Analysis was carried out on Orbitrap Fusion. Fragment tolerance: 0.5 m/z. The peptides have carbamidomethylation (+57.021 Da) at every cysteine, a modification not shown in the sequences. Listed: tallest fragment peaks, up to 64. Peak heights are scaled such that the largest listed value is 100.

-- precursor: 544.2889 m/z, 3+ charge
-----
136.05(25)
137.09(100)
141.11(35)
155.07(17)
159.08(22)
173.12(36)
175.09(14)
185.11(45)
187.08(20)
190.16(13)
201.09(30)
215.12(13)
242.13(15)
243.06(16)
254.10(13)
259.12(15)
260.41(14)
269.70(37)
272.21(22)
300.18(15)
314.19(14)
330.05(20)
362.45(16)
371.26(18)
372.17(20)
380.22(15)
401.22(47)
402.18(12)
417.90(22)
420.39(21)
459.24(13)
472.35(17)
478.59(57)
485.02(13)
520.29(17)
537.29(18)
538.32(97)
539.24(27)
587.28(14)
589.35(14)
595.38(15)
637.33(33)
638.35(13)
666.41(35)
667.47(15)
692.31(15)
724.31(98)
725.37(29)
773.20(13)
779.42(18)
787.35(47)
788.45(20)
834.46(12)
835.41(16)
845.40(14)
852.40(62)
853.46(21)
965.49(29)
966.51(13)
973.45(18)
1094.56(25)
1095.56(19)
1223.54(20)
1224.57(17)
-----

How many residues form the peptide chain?
A total of 14 residues.

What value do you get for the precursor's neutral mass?
Subtract 1.00728 from the m/z and multiply the result by 3: 1629.845 Da.

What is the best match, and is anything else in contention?
1. K[Label:13C(6)15N(2)]ASLEELQSVHSER[Label:13C(6)15N(4)] (0.99)

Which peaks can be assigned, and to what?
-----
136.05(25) [none]
137.09(100) [none]
141.11(35) [none]
155.07(17) [none]
159.08(22) [none]
173.12(36) [none]
175.09(14) [none]
185.11(45) [y1]
187.08(20) [none]
190.16(13) [b2-H2O]
201.09(30) [y3^2]
215.12(13) [none]
242.13(15) [none]
243.06(16) [none]
254.10(13) [none]
259.12(15) [none]
260.41(14) [none]
269.70(37) [none]
272.21(22) [none]
300.18(15) [none]
314.19(14) [y2]
330.05(20) [none]
362.45(16) [none]
371.26(18) [none]
372.17(20) [none]
380.22(15) [none]
401.22(47) [y3]
402.18(12) [y3+i]
417.90(22) [y7-H2O^2]
420.39(21) [none]
459.24(13) [none]
472.35(17) [none]
478.59(57) [none]
485.02(13) [none]
520.29(17) [b5-NH3 or y4-H2O]
537.29(18) [b5]
538.32(97) [none]
539.24(27) [none]
587.28(14) [none]
589.35(14) [none]
595.38(15) [none]
637.33(33) [y5]
638.35(13) [y5+i]
666.41(35) [b6]
667.47(15) [b6+i]
692.31(15) [none]
724.31(98) [y6]
725.37(29) [y6+i]
773.20(13) [none]
779.42(18) [b7]
787.35(47) [none]
788.45(20) [none]
834.46(12) [y7-H2O]
835.41(16) [y7-NH3]
845.40(14) [none]
852.40(62) [y7]
853.46(21) [y7+i]
965.49(29) [y8]
966.51(13) [y8+i]
973.45(18) [none]
1094.56(25) [y9]
1095.56(19) [y9+i]
1223.54(20) [y10]
1224.57(17) [y10+i]
-----

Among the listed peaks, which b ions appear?
b5, b6 and b7.

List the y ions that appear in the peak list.
y1, y2, y3, y5, y6, y7, y8, y9 and y10.

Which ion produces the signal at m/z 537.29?
Ion b5 is the peak at m/z 537.29: the first 5 residues (KASLE), charge 1+.

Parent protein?
Histone deacetylase 7 (HDAC7, Q8WUI4), residues 571 to 584.